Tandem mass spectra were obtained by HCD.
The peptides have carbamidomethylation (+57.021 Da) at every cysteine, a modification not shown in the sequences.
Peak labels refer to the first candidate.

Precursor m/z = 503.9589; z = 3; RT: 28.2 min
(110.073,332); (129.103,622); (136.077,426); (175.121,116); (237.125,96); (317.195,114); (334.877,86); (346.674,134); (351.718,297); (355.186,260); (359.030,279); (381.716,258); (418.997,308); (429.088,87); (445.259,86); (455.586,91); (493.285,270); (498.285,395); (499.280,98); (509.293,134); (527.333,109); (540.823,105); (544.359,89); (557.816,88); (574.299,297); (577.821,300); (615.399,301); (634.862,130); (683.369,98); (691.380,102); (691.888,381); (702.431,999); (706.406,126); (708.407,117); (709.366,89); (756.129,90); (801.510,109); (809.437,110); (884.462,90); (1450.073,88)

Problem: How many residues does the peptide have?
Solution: The peptide is 13 residues long.

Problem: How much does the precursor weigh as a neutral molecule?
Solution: 1508.855 Da [(m/z − 1.00728) × 3].

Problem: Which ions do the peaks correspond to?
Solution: y4+ at 544.36, y5+ +A at 615.40, y6+ +S at 702.43, y6++ at 351.72, y9++ +ESV at 509.29, y10++ +H at 577.82, y12++ +NI at 691.38, b4+ at 493.29, b6+ +ES at 709.37, b6++ at 355.19, y1-H2O+ at 129.10, y4-NH3+ at 527.33, b6-NH3++ at 346.67, precursor-NH3+++ at 498.29, immonium H at 110.07

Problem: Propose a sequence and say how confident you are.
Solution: KNIHESVSAQIRK
Estimated confidence: 99%

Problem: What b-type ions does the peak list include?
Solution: b4 and b6.

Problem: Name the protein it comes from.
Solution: Calcium/calmodulin-dependent protein kinase type 1D (CAMK1D, Q8IU85), residues 287 to 299.

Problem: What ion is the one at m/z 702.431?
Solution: Ion: y6+. m/z: 702.431. Corresponds to the last 6 residues (SAQIRK), charge 1+.

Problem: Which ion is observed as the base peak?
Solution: m/z 702.431, ion y6+, the last 6 residues (SAQIRK), charge 1+.